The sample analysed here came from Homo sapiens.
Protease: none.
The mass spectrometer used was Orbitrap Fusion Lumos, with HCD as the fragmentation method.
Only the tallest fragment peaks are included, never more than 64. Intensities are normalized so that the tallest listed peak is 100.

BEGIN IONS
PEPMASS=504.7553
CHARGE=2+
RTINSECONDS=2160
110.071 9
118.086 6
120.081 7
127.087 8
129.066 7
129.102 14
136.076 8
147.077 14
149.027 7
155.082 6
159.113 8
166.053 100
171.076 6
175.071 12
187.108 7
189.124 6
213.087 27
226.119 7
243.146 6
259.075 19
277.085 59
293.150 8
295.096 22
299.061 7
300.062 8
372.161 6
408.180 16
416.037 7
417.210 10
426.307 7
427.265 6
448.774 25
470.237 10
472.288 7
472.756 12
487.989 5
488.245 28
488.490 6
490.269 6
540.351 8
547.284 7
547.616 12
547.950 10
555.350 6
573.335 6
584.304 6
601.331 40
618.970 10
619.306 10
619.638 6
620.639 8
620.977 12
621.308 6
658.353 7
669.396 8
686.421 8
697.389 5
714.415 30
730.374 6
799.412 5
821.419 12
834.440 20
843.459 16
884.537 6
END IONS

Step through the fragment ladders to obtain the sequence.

The precursor at m/z 504.7553, charge 2+, has a neutral mass of 1007.496 Da.

From the C-terminus, the y series, with water plus one proton (19.018) as its origin:
y1 166.053: +147.035 = M(+15.99)
y2 295.096: +129.043 = E
y3 408.180: +113.084 = L/I
y 834.440: +426.260 = an unassigned stretch
From the last y ion to the whole peptide (MH+): 174.06 = a gap, perhaps A + C, or S + S

b ions: N-terminus first, starting mass one proton (1.007):
b2 175.071: +174.064 = a gap, perhaps A + C, or S + S
b4 417.210: +242.139 = a gap, perhaps E + L/I, or K + N
b5 488.245: +71.035 = A
b6 601.331: +113.086 = L/I
b7 714.415: +113.084 = L/I
b8 843.459: +129.044 = E
MH+ - H2O - last b ion: 147.03 = M(+15.99)

Together the steps give [174.064 Da][242.139 Da]ALLEM[Oxidation], with each open stretch written as its mass. L is written for L/I.

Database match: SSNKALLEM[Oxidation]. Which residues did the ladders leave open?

174.064 Da is SS, whose residues add up to 174.064.
242.139 Da is NK, whose residues add up to 242.138.
Calculated mass 1007.496 Da; observed 1007.496 Da.

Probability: 99%
Peak labels: a2 at 147.077 | y1 at 166.053 | b2 at 175.071 | NK internal at 243.146 | y2-H2O at 277.085 | y2 at 295.096 | y3 at 408.180 | b4 at 417.210 | KALL internal at 426.307 | NKAL internal at 427.265 | b5-H2O at 470.237 | p-CH4SO^2+ at 472.756 | b5 at 488.245 | a6 at 573.335 | b6-NH3 at 584.304 | b6 at 601.331 | a7 at 686.421 | b7-NH3 at 697.389 | b7 at 714.415 | y7 at 834.440 | b8 at 843.459